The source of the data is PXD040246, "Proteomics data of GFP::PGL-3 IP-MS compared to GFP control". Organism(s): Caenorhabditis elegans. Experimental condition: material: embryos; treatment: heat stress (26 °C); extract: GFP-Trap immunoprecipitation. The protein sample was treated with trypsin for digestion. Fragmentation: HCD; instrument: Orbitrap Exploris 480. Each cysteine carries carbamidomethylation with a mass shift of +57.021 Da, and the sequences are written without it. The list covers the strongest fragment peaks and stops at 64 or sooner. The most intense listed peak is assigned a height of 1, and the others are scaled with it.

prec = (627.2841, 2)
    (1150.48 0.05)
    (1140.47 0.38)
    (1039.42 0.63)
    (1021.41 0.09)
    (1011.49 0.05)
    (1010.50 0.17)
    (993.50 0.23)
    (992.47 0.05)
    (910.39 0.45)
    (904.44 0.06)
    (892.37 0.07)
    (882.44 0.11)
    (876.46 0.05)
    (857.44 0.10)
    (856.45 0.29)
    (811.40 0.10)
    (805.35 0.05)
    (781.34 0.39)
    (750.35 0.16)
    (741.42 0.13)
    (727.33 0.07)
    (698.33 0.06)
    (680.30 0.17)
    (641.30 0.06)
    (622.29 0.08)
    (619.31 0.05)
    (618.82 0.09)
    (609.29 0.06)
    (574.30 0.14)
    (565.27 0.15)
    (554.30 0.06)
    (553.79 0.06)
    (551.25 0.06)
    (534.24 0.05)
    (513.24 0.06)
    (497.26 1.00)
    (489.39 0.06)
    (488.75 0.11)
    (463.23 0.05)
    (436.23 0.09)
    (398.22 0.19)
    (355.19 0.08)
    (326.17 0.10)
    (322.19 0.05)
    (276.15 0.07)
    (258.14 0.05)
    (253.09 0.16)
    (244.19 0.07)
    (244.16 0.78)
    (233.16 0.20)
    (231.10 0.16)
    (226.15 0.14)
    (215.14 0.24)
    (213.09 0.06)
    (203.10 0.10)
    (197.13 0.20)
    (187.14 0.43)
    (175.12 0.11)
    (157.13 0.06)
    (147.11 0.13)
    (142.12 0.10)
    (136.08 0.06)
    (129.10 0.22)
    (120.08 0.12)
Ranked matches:
* ITEETDENFR - 0.99
Elemental formula: C52H80N14O22; Calculated mass: 1252.5572 Da; Precursor error: -2.8 ppm; Share of listed intensity explained: 37%; Bond coverage: 9 of 9; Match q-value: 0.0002; Protein match: SKA complex subunit 1 (ska-1, Q9XWS0); Organism: Caenorhabditis elegans; Precursor neutral mass: 1252.554 Da; Order taken from the database: none
Assignments:
120.08	imm F
175.12	y(1)
187.14	a(2)
197.13	b(2)-H2O
215.14	b(2)
322.19	y(2)
326.17	b(3)-H2O
436.23	y(3)
565.27	y(4)
680.30	y(5)
781.34	y(6)
892.37	y(7)-H2O
910.39	y(7)
1021.41	y(8)-H2O
1039.42	y(8)
1140.47	y(9)